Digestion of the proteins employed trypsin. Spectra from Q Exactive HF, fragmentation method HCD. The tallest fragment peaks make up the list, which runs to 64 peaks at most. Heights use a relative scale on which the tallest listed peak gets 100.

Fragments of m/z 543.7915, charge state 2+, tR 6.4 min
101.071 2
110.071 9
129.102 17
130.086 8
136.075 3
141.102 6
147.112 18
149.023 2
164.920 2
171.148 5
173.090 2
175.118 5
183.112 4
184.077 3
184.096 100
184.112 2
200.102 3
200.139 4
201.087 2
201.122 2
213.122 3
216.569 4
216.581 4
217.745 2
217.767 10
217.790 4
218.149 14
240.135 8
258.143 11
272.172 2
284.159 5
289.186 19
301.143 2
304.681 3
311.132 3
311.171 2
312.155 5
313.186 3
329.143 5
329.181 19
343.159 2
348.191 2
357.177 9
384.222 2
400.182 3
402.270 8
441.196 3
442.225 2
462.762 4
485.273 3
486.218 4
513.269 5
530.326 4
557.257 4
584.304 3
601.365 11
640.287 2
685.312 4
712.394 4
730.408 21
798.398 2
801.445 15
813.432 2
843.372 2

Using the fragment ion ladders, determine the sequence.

The precursor ion at m/z 543.7915 carries charge 2+, so its neutral mass is 1085.568 Da.

We read the y series from the C-terminus, starting from water plus a proton (19.018):
y1 147.112: +128.094 = K
y2 218.149: +71.037 = A
y3 289.186: +71.037 = A
y4 402.270: +113.084 = L/I
y5 530.326: +128.056 = Q
The gap from the last y ion to the whole peptide (MH+) is 556.25, which corresponds to a gap that this step does not resolve

In the b series, reading runs from the N-terminus and begins at a proton (1.007):
b 329.143: +328.136 = a gap that this step does not resolve
b 557.257: +228.114 = a gap, perhaps D + L/I, or E + V
b 685.312: +128.055 = Q
b 798.398: +113.086 = L/I
The whole peptide (MH+ - H2O) lies 270.17 above the last b ion, matching a gap that this step does not resolve

These singly charged ions give only part of the sequence: [328.136 Da][228.114 Da]QLAAK. L is written for L/I.

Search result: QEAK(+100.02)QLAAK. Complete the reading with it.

328.136: QEA, 328.138 by calculation
228.114: K(+100.02), 228.111 by calculation
Peptide mass: 1085.572 Da (calculated).

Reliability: 99%
Peak annotations:
| m/z | ion |
|---|---|
| 101.071 | a1 |
| 129.102 | y1-H2O |
| 130.086 | y1-NH3 |
| 147.112 | y1 |
| 200.139 | y2-H2O |
| 201.122 | y2-NH3 |
| 218.149 | y2 |
| 289.186 | y3 |
| 311.132 | b3-H2O |
| 313.186 | int. QLA |
| 329.143 | b3 |
| 343.159 | b5^2 |
| 384.222 | int. QLAA |
| 402.270 | y4 |
| 530.326 | y5 |
| 557.257 | b4 |
| 685.312 | b5 |
| 798.398 | b6 |